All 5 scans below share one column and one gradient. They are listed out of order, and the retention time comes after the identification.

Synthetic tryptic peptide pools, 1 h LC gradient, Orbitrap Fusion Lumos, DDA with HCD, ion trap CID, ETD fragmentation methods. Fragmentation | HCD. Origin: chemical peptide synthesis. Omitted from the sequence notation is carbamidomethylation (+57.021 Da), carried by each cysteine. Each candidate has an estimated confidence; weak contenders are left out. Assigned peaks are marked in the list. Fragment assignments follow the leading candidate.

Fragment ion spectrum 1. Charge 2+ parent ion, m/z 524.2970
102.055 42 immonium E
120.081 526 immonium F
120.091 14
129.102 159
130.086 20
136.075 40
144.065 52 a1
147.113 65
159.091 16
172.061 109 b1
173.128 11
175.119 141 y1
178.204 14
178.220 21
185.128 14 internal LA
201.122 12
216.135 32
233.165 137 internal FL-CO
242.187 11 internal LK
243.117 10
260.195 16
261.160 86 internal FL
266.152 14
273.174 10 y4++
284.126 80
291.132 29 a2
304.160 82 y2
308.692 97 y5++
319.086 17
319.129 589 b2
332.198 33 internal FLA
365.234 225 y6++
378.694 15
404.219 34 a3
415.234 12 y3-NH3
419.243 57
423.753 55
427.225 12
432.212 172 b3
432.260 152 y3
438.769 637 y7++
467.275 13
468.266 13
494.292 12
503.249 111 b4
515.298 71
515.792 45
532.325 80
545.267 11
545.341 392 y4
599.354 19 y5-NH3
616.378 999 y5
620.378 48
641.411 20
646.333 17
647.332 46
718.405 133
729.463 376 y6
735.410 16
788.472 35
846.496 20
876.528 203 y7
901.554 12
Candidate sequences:
* [Acetyl]-EFLALKER, probable
Recorded at 40.6 min

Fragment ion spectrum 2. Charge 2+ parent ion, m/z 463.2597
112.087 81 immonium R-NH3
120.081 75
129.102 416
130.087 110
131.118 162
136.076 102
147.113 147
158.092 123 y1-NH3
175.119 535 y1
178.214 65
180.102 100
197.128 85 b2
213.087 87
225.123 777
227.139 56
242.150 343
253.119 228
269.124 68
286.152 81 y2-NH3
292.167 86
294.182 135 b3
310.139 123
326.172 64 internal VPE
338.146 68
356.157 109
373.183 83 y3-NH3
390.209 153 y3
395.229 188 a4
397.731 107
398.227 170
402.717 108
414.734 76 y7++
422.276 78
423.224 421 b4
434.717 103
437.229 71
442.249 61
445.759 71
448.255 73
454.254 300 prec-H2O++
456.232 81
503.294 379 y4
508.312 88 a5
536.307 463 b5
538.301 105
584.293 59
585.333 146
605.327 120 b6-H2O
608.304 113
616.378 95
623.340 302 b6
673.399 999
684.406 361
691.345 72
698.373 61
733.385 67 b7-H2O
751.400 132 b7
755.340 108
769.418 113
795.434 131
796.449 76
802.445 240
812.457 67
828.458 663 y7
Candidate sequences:
* PVPEISQR, confident
Recorded at 27.0 min

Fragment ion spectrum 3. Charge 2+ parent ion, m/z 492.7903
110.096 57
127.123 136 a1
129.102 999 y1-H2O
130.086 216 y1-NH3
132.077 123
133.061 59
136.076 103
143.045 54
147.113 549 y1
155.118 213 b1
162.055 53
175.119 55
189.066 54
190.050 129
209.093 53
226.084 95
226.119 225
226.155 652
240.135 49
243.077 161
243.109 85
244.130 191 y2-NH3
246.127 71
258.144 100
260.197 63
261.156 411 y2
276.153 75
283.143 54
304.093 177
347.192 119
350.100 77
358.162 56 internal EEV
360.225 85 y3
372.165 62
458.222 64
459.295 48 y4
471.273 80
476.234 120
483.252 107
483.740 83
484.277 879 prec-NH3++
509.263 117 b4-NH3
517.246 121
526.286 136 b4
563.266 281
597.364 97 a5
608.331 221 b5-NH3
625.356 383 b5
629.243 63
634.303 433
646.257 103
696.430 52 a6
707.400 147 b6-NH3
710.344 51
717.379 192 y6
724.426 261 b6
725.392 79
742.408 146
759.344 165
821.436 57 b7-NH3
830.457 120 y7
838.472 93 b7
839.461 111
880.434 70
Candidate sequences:
* [Delta:H(2)C(2)]-KLEEVVNK, probable
Recorded at 23.1 min

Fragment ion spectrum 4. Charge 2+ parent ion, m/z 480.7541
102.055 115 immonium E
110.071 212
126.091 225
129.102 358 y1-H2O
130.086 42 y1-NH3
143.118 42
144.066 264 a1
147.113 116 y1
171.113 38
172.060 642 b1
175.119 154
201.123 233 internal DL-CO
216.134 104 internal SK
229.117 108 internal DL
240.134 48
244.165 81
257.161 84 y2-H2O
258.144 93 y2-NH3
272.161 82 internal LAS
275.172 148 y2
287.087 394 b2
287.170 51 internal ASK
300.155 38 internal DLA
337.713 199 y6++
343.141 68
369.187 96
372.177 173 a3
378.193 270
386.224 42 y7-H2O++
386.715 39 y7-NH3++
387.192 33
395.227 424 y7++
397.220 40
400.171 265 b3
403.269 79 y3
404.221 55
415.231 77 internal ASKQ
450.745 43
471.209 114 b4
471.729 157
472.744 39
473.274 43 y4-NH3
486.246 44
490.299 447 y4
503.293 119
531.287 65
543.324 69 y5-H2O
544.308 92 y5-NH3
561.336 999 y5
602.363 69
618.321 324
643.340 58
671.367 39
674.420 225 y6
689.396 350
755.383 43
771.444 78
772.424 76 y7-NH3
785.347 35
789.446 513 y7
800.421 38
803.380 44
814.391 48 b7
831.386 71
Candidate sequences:
* [Acetyl]-EDLASKQK, probable
Recorded at 16.4 min

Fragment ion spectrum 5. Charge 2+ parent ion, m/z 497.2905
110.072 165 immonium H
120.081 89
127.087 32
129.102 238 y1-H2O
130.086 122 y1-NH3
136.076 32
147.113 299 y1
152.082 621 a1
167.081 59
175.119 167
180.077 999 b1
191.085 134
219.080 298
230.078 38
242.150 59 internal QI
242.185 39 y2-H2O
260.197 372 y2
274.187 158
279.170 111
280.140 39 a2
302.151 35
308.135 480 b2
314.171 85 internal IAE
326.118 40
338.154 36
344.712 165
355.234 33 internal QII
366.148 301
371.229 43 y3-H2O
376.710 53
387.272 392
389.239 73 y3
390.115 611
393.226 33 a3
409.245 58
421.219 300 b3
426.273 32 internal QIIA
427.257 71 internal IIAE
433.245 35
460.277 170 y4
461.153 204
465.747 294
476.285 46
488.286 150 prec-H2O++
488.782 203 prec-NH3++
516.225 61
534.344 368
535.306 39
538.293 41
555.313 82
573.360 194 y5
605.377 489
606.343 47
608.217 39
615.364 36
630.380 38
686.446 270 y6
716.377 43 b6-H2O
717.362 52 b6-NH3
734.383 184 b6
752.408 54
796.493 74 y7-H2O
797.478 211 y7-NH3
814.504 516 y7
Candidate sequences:
* [Acetyl]-HQIIAELK, probable
Recorded at 36.7 min